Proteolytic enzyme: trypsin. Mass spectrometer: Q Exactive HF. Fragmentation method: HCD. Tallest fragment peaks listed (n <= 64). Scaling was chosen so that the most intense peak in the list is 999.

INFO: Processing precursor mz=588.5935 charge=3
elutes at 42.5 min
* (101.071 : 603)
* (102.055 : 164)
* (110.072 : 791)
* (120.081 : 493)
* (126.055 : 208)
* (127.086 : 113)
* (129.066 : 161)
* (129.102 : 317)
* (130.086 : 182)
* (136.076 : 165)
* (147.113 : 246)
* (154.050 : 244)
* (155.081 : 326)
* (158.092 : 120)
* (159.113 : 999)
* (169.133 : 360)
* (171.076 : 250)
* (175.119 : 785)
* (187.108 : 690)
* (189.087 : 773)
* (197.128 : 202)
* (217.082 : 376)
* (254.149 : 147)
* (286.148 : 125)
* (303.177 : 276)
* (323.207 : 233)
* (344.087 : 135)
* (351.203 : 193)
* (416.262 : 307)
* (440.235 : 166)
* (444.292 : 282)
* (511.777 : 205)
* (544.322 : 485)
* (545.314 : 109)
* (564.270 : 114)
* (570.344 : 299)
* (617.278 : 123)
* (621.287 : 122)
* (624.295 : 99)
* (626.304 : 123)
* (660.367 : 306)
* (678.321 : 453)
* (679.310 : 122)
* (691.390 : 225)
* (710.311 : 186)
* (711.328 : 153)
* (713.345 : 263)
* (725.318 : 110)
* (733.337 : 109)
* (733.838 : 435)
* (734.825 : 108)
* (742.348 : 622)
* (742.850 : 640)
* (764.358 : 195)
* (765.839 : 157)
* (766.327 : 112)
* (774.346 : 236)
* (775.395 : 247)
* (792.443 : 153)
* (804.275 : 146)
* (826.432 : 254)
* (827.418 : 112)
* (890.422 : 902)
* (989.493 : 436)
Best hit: SEQNNTEM[Oxidation]TFQIQR, carrying a sodium ion in place of a proton (+21.982 Da) at an undetermined site (0.90)
Observed mass: 1762.759 Da
Matched peaks: 175.119 is y1+; 303.177 is y2+; 416.262 is y3+; 544.322 is y4+; 691.390 is y5+; 792.443 is y6+; 710.311 is y11++; 774.346 is y12++; 217.082 is b2+; 158.092 is y1-NH3+; 286.148 is y2-NH3+; 678.321 is y11-CH4SO++; 742.348 is y12-CH4SO++; 765.839 is y12-NH3++; 189.087 is a2+; 101.071 is Q immonium; 102.055 is E immonium; 120.081 is F immonium; 742.850 is y12-CH4SO++ isotope